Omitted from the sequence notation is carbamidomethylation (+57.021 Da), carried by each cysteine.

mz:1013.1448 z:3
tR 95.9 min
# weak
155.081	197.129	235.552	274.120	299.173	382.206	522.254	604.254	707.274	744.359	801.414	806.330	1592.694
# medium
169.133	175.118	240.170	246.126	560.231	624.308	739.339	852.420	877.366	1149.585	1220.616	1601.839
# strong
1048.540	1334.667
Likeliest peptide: [Carbamyl]-MVSTSEQAPSSSSNPGINATPVLDFSGGTR, probability 0.35
Peaks accounted for:
internal-PG	155.081
internal-PV-CO	169.133
y1	175.118
internal-PV	197.129
a2	246.126
b2	274.120
internal-INA	299.173
internal-NPGI	382.206
internal-PSSSSN	560.231
y6	624.308
y7	739.339
y16^2	801.414
b7	806.330
y8	852.420
b8	877.366
y10	1048.540
y11	1149.585
y12	1220.616
y13	1334.667
y16	1601.839

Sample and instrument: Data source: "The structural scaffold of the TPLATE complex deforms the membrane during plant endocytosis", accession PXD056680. Derived from Arabidopsis thaliana. Protease: trypsin.